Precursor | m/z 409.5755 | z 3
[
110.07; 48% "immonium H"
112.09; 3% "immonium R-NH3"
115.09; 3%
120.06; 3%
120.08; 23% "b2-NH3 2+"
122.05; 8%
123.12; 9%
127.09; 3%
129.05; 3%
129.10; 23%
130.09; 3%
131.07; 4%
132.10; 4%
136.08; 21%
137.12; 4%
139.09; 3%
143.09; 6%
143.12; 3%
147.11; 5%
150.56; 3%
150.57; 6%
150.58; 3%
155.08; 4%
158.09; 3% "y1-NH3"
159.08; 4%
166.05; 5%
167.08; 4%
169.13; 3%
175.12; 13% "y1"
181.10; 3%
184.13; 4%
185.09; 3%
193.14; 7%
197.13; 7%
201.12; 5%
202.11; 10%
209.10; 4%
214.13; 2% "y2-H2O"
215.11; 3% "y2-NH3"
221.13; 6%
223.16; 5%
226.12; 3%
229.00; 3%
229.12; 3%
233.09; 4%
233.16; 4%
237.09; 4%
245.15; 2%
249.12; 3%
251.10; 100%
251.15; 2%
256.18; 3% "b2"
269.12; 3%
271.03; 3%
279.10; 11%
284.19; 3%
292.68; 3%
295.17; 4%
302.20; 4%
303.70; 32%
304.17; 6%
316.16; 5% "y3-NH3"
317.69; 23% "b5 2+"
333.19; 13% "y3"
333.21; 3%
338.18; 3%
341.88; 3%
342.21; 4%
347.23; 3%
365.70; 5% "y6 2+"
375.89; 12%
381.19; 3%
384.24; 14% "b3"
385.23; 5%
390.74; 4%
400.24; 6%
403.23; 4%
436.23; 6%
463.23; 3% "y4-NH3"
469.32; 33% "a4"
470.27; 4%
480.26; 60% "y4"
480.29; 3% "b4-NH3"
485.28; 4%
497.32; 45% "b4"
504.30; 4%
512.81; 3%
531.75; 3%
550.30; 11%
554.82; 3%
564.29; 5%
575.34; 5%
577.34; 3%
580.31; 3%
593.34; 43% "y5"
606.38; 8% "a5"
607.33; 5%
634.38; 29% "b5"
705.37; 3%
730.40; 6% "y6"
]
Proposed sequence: RVQLHIFTGR, 99%
Modified residues: none; Elemental formula: C55H91N19O13; Monoisotopic mass: 1225.7044 Da; Mass error: +0.2 ppm; Intensity explained: 44%; Backbone bonds with an ion: 7 of 9; Protein match: Zinc finger C3H1 domain-containing protein (ZFC3H1, O60293); Protein's organism: Homo sapiens; Neutral mass: 1225.705 Da; Residues the ladder does not order: R1-V2, T8-G9

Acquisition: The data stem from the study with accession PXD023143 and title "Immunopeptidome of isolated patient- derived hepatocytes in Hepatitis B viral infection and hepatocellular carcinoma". In terms of species, the sample is from Homo sapiens. Recorded for this sample: extract: HLA-I bound peptides (immunoprecipitation). No protease digestion was performed before the peptides were measured. Data were collected with HCD fragmentation on Orbitrap Fusion Lumos.